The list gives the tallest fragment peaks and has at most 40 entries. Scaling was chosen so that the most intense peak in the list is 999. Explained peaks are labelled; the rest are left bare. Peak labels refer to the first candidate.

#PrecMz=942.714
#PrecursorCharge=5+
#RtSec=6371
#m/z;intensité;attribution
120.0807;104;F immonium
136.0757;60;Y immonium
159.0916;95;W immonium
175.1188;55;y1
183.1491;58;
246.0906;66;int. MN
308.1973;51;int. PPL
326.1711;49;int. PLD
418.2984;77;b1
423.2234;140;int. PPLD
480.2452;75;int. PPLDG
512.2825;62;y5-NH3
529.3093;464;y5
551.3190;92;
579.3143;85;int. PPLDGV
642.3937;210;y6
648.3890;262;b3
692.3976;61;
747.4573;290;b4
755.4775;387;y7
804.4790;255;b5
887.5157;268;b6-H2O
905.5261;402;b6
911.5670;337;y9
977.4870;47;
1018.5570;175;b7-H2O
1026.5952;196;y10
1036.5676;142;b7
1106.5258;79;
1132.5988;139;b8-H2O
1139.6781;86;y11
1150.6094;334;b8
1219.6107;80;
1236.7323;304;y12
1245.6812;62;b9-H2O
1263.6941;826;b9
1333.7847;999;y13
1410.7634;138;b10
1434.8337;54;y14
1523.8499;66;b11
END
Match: (tmtpro)-ITEVGTMNLFLYWINK(tmtpro)DGEEELATPPLDGVILPGVTR, 99%
Mods: a TMTpro tag on the N-terminus and a TMTpro tag on K16
Formula: C203[13C]14H344N46[15N]4O63S
Theoretical neutral mass: 4708.5323 Da
Intensity explained: 95%

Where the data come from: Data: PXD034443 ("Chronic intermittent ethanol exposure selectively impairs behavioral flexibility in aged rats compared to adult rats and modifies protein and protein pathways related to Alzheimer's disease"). In terms of species, the sample is from Rattus norvegicus. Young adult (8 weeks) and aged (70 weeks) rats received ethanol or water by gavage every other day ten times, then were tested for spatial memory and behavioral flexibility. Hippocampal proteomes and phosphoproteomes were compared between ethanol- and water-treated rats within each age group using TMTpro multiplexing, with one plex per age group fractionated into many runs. Peptides were produced with trypsin as the protease. Analysis was carried out on Q Exactive HF.